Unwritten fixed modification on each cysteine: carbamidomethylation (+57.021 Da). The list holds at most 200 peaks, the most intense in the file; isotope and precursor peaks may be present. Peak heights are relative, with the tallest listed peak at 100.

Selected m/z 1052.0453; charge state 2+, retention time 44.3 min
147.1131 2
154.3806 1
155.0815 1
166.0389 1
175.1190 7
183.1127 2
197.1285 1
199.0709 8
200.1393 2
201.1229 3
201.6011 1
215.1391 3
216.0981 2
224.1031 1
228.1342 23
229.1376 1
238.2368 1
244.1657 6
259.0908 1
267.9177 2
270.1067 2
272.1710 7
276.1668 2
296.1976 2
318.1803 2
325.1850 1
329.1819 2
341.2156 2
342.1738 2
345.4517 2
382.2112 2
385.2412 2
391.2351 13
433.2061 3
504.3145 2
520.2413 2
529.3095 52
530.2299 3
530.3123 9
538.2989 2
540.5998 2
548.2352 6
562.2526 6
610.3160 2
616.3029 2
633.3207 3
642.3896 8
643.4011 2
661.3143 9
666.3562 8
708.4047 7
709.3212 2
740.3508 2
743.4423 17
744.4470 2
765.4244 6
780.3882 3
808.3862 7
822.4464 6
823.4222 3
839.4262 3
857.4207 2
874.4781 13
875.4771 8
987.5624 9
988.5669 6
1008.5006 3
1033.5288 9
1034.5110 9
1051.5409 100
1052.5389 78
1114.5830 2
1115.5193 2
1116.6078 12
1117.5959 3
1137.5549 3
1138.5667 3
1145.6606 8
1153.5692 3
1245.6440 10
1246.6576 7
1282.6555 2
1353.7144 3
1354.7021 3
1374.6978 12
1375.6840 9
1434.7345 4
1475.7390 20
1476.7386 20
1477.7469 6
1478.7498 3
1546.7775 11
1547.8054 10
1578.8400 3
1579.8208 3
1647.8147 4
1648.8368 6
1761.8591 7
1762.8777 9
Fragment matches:
- y(1) +R, 175.1190
- y(2) +T, 276.1668
- y(5) +PGV, 529.3095
- y(6) +L, 642.3896
- y(7) +T, 743.4423
- y(8) +M, 874.4781
- y(9) +L, 987.5624
- y(10) +E, 1116.6078
- y(11) +E, 1245.6440
- y(12) +E, 1374.6978
- y(13) +T, 1475.7390
- y(14) +A, 1546.7775
- y(15) +T, 1647.8147
- y(16) +N, 1761.8591
- b(2) +LN, 228.1342
- b(3) +I, 341.2156
- b(10), 1115.5193
- b(5)-H2O, 538.2989
- b(6)-NH3, 610.3160
- b(8)-H2O, 839.4262
- a(2), 200.1393
- precursor++, 1051.5409
- int. PG, 155.0815
- int. VT-H2O, 183.1127
- int. TL-H2O, 197.1285
- int. VT, 201.1229
- int. TL, 215.1391
- int. NT, 216.0981
- int. EE, 259.0908
- int. INT, 329.1819
- int. NIN, 342.1738
- b(2) M+1, 229.1376
- y(5) M+1, 530.3123
- y(7) M+1, 744.4470
- y(8) M+1, 875.4771
- y(9) M+1, 988.5669
- y(11) M+1, 1246.6576
- y(13) M+1, 1476.7386
- y(13) M+2, 1477.7469
- y(13) M+3, 1478.7498
ID: LNINTATEEELMTLPGVTR via the M+1 peak
How sure: 90%
Alternative assignments: none close
Formula: C89H152N24O32S
Calculated mass: 2101.0725 Da
Intensity explained: 56%
Cleavages seen: 15 of 18
Protein match: Endonuclease/exonuclease/phosphatase family domain-containing protein 1 (EEPD1, Q7L9B9)
Protein positions: 40-58
Stretches of unproven order: L1-N2, P15-V17

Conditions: Source species: Homo sapiens. Dissociation method: HCD.